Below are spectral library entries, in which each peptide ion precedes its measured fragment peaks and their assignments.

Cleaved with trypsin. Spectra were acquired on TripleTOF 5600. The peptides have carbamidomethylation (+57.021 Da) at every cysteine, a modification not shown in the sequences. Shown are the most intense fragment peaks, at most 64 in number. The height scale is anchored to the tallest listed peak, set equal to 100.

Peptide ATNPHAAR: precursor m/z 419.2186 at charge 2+
731.314 23.32
665.347 30.44 "y6"
551.302 100.00 "y5"
523.249 21.40
454.250 35.42 "y4"
333.174 21.40 "y6²⁺"
331.141 28.78
317.192 95.12 "y3"
246.159 23.78 "y2"
244.114 33.08
235.125 38.18
209.105 30.91
175.118 38.04 "y1"
149.022 85.60
113.071 21.53
Confidence: almost certain

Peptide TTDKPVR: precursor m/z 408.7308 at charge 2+
715.414 36.37 "y6"
697.410 13.64 "y6-H2O"
614.359 63.66 "y5"
499.329 100.00 "y4"
482.313 10.32 "y4-NH3"
377.708 9.09
371.252 22.73
371.236 87.32 "y3"
358.206 36.37 "y6²⁺"
354.213 18.18 "y3-NH3"
353.217 9.18
300.118 13.64 "b3-H2O"
226.118 18.18
203.105 13.73 "b2"
197.125 14.91 "internal PV"
175.116 36.37 "y1"
169.136 19.45
129.102 22.73
Confidence: almost certain

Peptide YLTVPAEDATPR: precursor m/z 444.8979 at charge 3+
889.547 26.42
856.414 6.55 "y8"
838.417 9.61 "y8-H2O"
760.364 11.56
757.377 7.70
723.351 5.01
689.316 6.55
688.334 20.09 "y6"
670.315 15.97 "y6-H2O"
663.328 7.67
662.412 18.55
662.383 100.00
645.367 5.03 "b6"
627.346 10.74 "b6-H2O"
574.344 8.08
565.336 13.81
560.299 7.67
559.280 45.24 "y5"
556.328 7.82
516.276 9.20
515.263 5.43
459.263 15.37 "b4-H2O"
431.267 7.70
429.087 24.95
426.247 15.75 "y4-H2O"
417.249 10.74
413.169 7.82 "internal PAED"
403.199 18.55
402.276 12.27
383.189 8.08
378.206 16.87 "b3"
373.223 11.18 "y3"
360.191 59.18 "b3-H2O"
343.167 8.08
341.018 75.15
341.005 28.22
332.160 72.07
331.693 28.22
324.999 10.89
324.987 24.84
314.178 6.96
277.156 24.84 "b2"
272.170 37.28 "y2"
261.136 9.20
261.122 29.44
255.146 40.33 "y2-NH3"
249.160 42.21 "a2"
235.113 10.74
233.126 43.60
228.139 11.57
218.155 9.61
215.127 9.20
207.037 15.67
207.028 9.20
185.130 7.82
175.118 26.39 "y1"
173.133 10.74
169.099 9.36
159.081 9.20
158.092 10.74 "y1-NH3"
147.068 23.46
136.077 61.33 "Y immonium"
129.105 7.67
102.056 12.42 "E immonium"
Confidence: almost certain

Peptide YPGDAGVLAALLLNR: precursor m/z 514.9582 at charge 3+
1141.663 4.65
1028.556 21.61 "b11"
1028.505 9.29
1010.498 4.65
915.465 49.46 "b10"
915.428 13.93
897.440 9.96 "b10-H2O"
883.555 6.97 "y8"
844.437 18.81
844.413 18.58 "b9"
844.407 24.18
773.375 34.64 "b8"
771.507 14.56
770.528 11.62
770.484 30.43 "y7"
759.315 7.61
752.396 12.24
745.384 18.63 "a8"
699.469 9.91
699.446 35.06 "y6"
681.359 11.62
660.298 35.45 "b7"
632.305 28.51 "a7"
629.402 9.29
628.414 82.66 "y5"
611.386 9.34 "y5-NH3"
611.318 9.33
582.333 12.26
561.243 13.93
533.237 9.29
497.240 28.33
483.308 9.29 "y9-NH3²⁺"
469.242 21.13
459.191 11.89
458.210 9.29
433.187 18.58
415.194 12.86
402.267 13.93
402.244 100.00 "y3"
398.167 21.13 "internal PGDAG"
385.213 16.26 "y3-NH3"
380.151 9.96
327.131 13.48
289.157 23.46 "y2"
272.138 16.89 "y2-NH3"
270.114 49.94
256.167 11.65
255.107 11.65
228.138 12.34
199.184 9.33
190.122 13.93
185.130 20.91
175.118 13.93 "y1"
157.135 9.29
136.077 14.16 "Y immonium"
Confidence: almost certain

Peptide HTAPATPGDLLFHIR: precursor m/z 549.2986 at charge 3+
1068.594 25.85
1067.616 49.39
1067.605 35.70 "y9"
1056.597 8.90
970.561 55.04 "y8"
961.490 14.54 "b10"
913.555 23.53
849.417 5.12
848.402 17.89 "b9"
798.511 48.96 "y6"
781.392 8.90
719.251 17.89
685.413 100.00 "y5"
669.376 13.35
610.293 13.43
579.298 13.35 "b6"
573.343 30.86
572.349 32.84
572.322 36.05 "y4"
561.274 55.14 "b6-H2O"
555.304 14.54 "y4-NH3"
543.291 44.96 "prec-H2O³⁺"
478.246 26.78 "b5"
477.165 13.35
460.231 13.35 "b5-H2O"
425.267 48.96 "y3"
417.191 13.35
400.244 17.80
398.226 17.80 "internal LFH"
343.211 19.04 "y5²⁺"
338.155 22.25
310.144 22.25
292.141 17.80 "b3-H2O"
286.140 20.23
285.139 19.00 "internal FH"
274.133 15.75
270.110 53.87 "internal PGD"
248.114 31.16
239.117 53.87 "b2"
220.111 13.43
155.083 22.25 "internal PG"
110.072 45.39 "H immonium"
Confidence: almost certain